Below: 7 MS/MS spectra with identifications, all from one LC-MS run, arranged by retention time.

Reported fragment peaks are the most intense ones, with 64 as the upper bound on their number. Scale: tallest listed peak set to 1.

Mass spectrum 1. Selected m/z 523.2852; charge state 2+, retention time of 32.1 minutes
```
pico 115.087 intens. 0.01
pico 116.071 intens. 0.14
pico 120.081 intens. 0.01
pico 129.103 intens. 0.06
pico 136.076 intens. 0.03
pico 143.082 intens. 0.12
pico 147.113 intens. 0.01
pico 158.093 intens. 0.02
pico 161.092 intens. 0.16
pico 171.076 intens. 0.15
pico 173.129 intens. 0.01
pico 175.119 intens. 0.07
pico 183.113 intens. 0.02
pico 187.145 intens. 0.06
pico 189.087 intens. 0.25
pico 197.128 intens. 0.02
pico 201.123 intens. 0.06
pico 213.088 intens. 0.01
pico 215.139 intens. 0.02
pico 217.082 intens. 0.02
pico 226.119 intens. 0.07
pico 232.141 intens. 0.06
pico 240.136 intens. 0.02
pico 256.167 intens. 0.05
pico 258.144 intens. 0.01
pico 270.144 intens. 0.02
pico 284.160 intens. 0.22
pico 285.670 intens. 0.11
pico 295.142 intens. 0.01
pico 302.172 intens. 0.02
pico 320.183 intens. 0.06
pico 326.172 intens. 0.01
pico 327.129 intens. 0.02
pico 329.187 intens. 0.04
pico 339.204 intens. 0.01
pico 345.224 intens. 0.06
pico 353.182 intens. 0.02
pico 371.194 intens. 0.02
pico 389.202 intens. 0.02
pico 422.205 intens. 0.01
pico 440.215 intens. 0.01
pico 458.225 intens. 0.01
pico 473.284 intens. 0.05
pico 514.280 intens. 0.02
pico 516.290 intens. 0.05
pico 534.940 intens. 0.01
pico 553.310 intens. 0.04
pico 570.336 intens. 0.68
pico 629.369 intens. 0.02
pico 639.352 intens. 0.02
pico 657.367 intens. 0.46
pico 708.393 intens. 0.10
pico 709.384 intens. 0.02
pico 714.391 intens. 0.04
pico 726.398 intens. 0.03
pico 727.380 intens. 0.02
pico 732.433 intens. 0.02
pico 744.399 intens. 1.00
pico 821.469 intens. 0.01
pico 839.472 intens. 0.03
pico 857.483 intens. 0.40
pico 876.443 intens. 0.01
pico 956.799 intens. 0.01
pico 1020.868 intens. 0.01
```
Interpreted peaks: 175.119 (y1), 232.141 (y2), 345.224 (y3), 473.284 (y4), 570.336 (y5), 285.670 (y5^2+), 657.367 (y6), 329.187 (y6^2+), 744.399 (y7), 857.483 (y8), 189.087 (b2), 302.172 (b3), 389.202 (b4), 158.093 (y1-NH3), 553.310 (y5-NH3), 639.352 (y6-H2O), 320.183 (y6-H2O^2+), 727.380 (y7-NH3), 839.472 (y8-H2O), 171.076 (b2-H2O), 284.160 (b3-H2O), 371.194 (b4-H2O), 458.225 (b5-H2O), 161.092 (a2), 514.280 (precursor-H2O^2+), 173.129 (internal-LS-CO), 183.113 (internal-LS-H2O), 187.145 (internal-TL-CO), 197.128 (internal-TL-H2O), 201.123 (internal-LS), 215.139 (internal-TL), 226.119 (internal-PQ), 339.204 (internal-PQL)
Putative peptide: STLSSPQLGR (confidence 99%)

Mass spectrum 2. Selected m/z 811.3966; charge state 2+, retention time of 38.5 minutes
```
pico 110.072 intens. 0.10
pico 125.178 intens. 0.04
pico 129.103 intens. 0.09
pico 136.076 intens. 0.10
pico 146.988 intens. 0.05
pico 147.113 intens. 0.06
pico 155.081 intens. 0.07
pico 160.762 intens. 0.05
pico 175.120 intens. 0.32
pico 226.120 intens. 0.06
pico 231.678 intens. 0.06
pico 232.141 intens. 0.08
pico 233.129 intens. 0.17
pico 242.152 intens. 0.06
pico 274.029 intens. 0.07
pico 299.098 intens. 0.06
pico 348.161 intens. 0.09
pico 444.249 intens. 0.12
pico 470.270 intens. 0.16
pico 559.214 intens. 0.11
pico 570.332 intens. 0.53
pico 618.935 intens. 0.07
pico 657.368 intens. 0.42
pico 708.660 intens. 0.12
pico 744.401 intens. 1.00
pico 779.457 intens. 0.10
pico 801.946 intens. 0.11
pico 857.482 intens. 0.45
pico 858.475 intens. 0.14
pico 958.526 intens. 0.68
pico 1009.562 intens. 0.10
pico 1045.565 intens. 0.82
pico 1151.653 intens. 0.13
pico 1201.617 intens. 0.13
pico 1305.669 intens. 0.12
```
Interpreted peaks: 175.120 (y1), 232.141 (y2), 570.332 (y5), 657.368 (y6), 744.401 (y7), 857.482 (y8), 958.526 (y9), 1045.565 (y10), 1305.669 (y12), 299.098 (b4-H2O), 559.214 (b6-H2O), 155.081 (internal-GP), 226.120 (internal-PQ), 242.152 (internal-QL), 136.076 (immonium Y)
Putative peptide: DGSGPYSTLSSPQLGR (confidence 99%)

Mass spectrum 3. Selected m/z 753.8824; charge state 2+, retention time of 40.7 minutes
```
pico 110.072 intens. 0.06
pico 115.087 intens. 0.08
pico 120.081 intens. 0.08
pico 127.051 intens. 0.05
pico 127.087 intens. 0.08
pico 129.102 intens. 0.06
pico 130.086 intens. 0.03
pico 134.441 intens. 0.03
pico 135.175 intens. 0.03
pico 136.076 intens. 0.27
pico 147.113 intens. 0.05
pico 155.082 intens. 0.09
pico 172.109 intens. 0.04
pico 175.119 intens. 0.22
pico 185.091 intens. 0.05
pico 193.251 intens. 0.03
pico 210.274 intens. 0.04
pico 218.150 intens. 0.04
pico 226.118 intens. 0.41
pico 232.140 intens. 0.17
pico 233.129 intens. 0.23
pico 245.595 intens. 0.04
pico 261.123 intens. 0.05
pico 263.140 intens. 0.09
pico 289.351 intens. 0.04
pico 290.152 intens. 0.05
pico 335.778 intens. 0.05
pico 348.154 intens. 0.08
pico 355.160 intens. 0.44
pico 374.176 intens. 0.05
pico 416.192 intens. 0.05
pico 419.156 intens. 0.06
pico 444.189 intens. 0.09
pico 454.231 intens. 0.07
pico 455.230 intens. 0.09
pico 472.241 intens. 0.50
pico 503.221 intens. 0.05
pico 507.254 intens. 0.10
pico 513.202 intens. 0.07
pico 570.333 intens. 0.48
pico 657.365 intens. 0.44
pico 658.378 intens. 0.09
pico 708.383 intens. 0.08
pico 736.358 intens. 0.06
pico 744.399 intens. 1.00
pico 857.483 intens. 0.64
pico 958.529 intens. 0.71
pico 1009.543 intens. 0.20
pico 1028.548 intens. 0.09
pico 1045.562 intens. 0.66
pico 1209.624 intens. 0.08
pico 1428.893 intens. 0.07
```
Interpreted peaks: 175.119 (y1), 232.140 (y2), 570.333 (y5), 657.365 (y6), 744.399 (y7), 857.483 (y8), 958.529 (y9), 1045.562 (y10), 127.051 (b2-H2O), 444.189 (b5-H2O), 127.087 (internal-GP-CO), 155.082 (internal-GP), 185.091 (internal-SP), 226.118 (internal-PQ), 233.129 (internal-PY-CO), 261.123 (internal-PY), 348.154 (internal-PYS), 136.076 (immonium Y)
Putative peptide: GSGPYSTLSSPQLGR (confidence 99%)

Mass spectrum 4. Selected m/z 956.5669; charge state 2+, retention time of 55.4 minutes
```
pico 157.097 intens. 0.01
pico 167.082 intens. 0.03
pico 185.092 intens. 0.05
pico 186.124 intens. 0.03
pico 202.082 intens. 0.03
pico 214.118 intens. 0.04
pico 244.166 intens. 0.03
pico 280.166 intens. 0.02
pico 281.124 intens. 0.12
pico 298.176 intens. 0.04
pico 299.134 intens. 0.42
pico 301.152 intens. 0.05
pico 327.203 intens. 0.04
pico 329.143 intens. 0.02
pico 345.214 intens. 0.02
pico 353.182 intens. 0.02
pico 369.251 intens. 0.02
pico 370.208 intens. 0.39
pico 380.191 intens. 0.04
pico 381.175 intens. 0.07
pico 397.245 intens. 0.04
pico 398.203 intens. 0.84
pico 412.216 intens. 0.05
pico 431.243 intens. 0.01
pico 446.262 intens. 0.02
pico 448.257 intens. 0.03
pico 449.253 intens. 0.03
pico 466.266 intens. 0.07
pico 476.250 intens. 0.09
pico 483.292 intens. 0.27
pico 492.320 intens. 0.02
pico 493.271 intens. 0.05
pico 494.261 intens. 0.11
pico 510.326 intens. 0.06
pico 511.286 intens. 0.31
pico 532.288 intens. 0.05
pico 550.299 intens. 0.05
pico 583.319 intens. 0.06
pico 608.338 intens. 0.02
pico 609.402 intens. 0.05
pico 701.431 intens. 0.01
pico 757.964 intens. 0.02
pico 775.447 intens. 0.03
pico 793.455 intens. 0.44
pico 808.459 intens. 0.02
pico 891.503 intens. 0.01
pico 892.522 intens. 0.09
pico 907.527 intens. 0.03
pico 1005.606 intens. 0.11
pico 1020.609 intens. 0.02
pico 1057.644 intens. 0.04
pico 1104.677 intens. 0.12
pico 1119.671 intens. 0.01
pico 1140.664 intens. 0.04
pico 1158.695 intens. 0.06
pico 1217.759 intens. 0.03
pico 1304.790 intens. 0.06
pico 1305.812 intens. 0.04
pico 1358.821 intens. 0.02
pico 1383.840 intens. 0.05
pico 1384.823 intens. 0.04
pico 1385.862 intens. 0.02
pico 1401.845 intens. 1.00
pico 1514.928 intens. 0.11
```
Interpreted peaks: 244.166 (y2), 345.214 (y3), 446.262 (y4), 583.319 (y5), 793.455 (y7), 892.522 (y8), 1005.606 (y9), 1104.677 (y10), 1217.759 (y11), 1304.790 (y12), 1401.845 (y13), 701.431 (y13^2+), 1514.928 (y14), 757.964 (y14^2+), 185.092 (b2), 299.134 (b3), 398.203 (b4), 511.286 (b5), 608.338 (b6), 808.459 (b8), 907.527 (b9), 1020.609 (b10), 1119.671 (b11), 327.203 (y3-H2O), 775.447 (y7-H2O), 1383.840 (y13-H2O), 1384.823 (y13-NH3), 167.082 (b2-H2O), 281.124 (b3-H2O), 380.191 (b4-H2O), 381.175 (b4-NH3), 493.271 (b5-H2O), 494.261 (b5-NH3), 157.097 (a2), 370.208 (a4), 483.292 (a5), 186.124 (internal-NV-CO), 202.082 (internal-SN), 214.118 (internal-NV), 280.166 (internal-LPS-H2O), 298.176 (internal-LPS), 301.152 (internal-SNV), 397.245 (internal-VLPS), 449.253 (internal-PLHT), 510.326 (internal-PSLVL), 550.299 (internal-PLHTT)
Putative peptide: PSNVLPSLVLVPLHTTPK (confidence 99%)

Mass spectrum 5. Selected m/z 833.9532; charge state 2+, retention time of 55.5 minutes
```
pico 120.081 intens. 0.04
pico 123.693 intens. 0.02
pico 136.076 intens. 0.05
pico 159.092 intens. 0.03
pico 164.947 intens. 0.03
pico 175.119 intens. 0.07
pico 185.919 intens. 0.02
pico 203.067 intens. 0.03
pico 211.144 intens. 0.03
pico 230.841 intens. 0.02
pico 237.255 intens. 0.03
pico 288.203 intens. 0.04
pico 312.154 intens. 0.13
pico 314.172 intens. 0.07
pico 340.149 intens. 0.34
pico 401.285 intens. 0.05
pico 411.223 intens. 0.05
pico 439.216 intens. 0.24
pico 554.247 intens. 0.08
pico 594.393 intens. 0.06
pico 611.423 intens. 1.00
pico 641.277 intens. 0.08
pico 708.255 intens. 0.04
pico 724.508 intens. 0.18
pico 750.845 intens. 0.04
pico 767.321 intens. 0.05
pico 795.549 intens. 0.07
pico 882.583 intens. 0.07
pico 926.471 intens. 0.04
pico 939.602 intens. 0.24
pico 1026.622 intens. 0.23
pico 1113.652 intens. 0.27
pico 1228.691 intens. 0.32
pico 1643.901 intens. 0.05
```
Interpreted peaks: 175.119 (y1), 288.203 (y2), 401.285 (y3), 611.423 (y5), 724.508 (y6), 795.549 (y7), 882.583 (y8), 939.602 (y9), 1026.622 (y10), 1113.652 (y11), 1228.691 (y12), 340.149 (b3), 439.216 (b4), 554.247 (b5), 641.277 (b6), 594.393 (y5-NH3), 767.321 (b8-H2O), 312.154 (a3), 411.223 (a4), 203.067 (internal-DS), 211.144 (internal-IP), 314.172 (internal-VVD)
Putative peptide: (pyro)-QEVVDSSGSAIPLLLR (confidence 99%)

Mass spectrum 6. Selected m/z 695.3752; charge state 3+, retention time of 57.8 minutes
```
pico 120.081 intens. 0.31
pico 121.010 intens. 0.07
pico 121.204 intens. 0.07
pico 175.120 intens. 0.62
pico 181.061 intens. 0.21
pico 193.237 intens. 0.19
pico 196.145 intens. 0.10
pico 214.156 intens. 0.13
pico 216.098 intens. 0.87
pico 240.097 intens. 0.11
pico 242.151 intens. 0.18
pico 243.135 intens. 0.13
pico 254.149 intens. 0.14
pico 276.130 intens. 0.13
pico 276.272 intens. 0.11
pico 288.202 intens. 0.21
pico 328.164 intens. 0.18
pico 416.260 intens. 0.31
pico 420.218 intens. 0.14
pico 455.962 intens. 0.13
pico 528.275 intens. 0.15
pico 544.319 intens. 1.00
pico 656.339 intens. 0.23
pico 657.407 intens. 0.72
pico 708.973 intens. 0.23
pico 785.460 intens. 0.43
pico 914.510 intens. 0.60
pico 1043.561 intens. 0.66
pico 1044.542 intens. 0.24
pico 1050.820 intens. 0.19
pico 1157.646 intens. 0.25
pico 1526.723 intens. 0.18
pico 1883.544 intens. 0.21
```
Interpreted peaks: 175.120 (y1), 288.202 (y2), 416.260 (y3), 544.319 (y4), 657.407 (y5), 785.460 (y6), 914.510 (y7), 1043.561 (y8), 216.098 (b2), 528.275 (b5), 656.339 (b6), 214.156 (internal-QI-CO), 242.151 (internal-QI), 243.135 (internal-LE), 328.164 (internal-QAQ)
Putative peptide: SQIQAQISALEEQLQQIR at M+1 (confidence 90%)

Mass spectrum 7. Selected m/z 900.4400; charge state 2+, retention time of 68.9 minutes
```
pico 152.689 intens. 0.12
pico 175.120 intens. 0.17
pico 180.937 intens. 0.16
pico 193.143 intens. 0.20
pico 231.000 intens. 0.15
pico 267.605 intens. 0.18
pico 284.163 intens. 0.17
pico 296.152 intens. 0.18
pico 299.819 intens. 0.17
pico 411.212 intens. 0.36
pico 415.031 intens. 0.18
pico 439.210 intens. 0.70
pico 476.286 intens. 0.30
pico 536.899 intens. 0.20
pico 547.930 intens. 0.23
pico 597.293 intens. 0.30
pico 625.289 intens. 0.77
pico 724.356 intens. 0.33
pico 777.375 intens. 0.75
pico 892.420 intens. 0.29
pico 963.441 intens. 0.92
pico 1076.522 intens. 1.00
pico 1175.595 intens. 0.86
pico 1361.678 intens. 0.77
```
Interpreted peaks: 175.120 (y1), 476.286 (y4), 777.375 (y7), 963.441 (y9), 1076.522 (y10), 1175.595 (y11), 1361.678 (y12), 439.210 (b4), 625.289 (b5), 724.356 (b6), 411.212 (a4), 597.293 (a5)
Putative peptide: PGFHWVIADGEDTTVR (confidence 90%)

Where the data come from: The biological material was derived from Homo sapiens. Fragmentation was carried out by HCD.